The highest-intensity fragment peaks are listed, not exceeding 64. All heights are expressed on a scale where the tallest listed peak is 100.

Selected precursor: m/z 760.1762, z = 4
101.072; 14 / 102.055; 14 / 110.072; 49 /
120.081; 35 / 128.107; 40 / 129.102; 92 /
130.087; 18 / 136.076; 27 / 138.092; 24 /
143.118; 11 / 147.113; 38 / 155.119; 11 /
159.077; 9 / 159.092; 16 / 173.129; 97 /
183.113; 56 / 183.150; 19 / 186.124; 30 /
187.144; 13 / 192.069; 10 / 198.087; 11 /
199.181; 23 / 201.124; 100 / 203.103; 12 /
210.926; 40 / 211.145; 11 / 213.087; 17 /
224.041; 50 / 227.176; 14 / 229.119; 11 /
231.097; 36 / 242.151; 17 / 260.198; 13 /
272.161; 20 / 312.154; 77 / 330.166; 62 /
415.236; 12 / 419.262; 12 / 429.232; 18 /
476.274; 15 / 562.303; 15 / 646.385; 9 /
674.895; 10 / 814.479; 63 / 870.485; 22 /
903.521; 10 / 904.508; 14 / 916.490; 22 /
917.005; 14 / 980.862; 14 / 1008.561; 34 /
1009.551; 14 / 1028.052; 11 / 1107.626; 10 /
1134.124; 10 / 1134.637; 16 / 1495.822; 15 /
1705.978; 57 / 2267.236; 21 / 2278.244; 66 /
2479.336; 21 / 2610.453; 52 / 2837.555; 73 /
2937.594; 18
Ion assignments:
y1 147.113
y4 419.262
y6 646.385
y8 814.479
y8^3+ 272.161
y9^2+ 476.274
y10 1008.561
y11 1107.626
y14^2+ 674.895
y15 1495.822
y17 1705.978
y22 2267.236
y22^2+ 1134.124
y25^3+ 870.485
y26^3+ 903.521
y27 2837.555
b2 201.124
b3 330.166
b4 429.232
y1-18 129.102
y1-17 130.087
y24-17 2479.336
b2-18 183.113
b3-18 312.154
a2 173.129
internal LP-28 183.150
internal GK 186.124
internal TE-28 203.103
internal LP 211.145
internal PD 213.087
internal EV 229.119
internal TE 231.097
internal LQ 242.151
internal PLFG 415.236
Q immonium 101.072
E immonium 102.055
H immonium 110.072
F immonium 120.081
Candidate: VTEVLQTPDHVLPLFGLAVGHPANLSGKK
Confidence in the match: high
Other contenders: none close
Modified residues: none; Chemical formula: C139H225N37O39; From protein: FMN reductase (NADPH) (nfrA1, P39605); Protein positions: 145-173; Taxon: Bacillus subtilis; Precursor neutral mass: 3036.676 Da

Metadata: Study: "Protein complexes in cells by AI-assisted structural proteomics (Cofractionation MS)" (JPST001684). The sample derives from Bacillus subtilis subsp. subtilis str. 168. Conditions of this sample: strain: 168. The proteins had been digested by trypsin. Instrument of acquisition: Q Exactive.